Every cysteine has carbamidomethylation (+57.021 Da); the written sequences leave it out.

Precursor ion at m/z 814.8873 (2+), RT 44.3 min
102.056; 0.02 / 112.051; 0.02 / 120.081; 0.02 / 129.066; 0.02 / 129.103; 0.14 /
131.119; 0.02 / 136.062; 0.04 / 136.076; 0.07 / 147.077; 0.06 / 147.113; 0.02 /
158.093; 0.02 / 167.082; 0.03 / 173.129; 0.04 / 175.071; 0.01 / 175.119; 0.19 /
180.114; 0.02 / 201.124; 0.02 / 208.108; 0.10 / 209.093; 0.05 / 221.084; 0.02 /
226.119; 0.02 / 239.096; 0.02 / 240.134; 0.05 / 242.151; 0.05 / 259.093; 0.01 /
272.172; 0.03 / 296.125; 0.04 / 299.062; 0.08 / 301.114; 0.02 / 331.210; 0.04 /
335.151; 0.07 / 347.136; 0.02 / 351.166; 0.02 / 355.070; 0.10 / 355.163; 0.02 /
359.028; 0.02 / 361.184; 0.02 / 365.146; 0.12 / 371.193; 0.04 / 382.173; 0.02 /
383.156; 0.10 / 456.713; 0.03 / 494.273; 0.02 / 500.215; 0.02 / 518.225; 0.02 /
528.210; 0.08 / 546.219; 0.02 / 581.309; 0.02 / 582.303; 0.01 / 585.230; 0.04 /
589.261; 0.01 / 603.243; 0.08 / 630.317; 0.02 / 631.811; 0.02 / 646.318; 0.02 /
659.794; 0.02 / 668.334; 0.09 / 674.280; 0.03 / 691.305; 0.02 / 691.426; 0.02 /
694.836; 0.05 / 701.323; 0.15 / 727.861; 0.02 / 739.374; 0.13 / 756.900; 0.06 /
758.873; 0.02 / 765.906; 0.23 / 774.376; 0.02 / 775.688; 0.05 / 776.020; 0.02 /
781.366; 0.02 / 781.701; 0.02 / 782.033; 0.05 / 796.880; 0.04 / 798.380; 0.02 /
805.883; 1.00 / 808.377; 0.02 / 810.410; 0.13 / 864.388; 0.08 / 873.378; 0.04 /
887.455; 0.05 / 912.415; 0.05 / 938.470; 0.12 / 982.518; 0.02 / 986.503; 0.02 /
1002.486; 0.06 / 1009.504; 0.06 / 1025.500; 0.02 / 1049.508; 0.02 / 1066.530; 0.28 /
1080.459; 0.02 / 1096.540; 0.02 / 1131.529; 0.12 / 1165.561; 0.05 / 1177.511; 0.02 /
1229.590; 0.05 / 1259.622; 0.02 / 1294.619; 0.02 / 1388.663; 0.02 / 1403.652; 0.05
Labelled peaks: y1 +R = 175.119, y3 +GV = 331.210, y4 +Y = 494.273, y5 +S = 581.309, y6 +S = 668.334, y7 +A = 739.374, y8 +A = 810.410, y9 +Q = 938.470, y10 +A = 1009.504, y11 +G = 1066.530, y12 +Y = 1229.590, y14 +SS = 1403.652, b2 +QP = 226.119, b7 = 691.305, y1-17 = 158.093, y11-17 = 1049.508, b2-18 = 208.108, b2-17 = 209.093, b3-17 = 296.125, b4-18 = 382.173, b4-17 = 383.156, b5-17 = 546.219, b6-17 = 603.243, b7-17 = 674.280, b9-17 = 873.378, parent-18^2 = 805.883, internal GA = 129.066, internal SS-28 = 147.077, internal SS = 175.071, imm. Y = 136.076
What it could be:
  QPSSYGAQAASSYGVR	confident, 99%
Calculated monoisotopic mass: 1627.7590 Da | Precursor mass error: +0.6 ppm | Matched intensity: 51% | Protein match: RNA-binding protein 14 (RBM14, Q96PK6) | Protein positions: 344-359 | Organism: Homo sapiens | Order not shown by the fragments: Q1-P2, G14-V15

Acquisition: The sample originates from Homo sapiens. Conditions of this sample: strain: K562; material: nuclear fraction; extract: total protein; method: nanoLC-MS/MS Q Exactive Plus, data-dependent. Peptides were fragmented with HCD.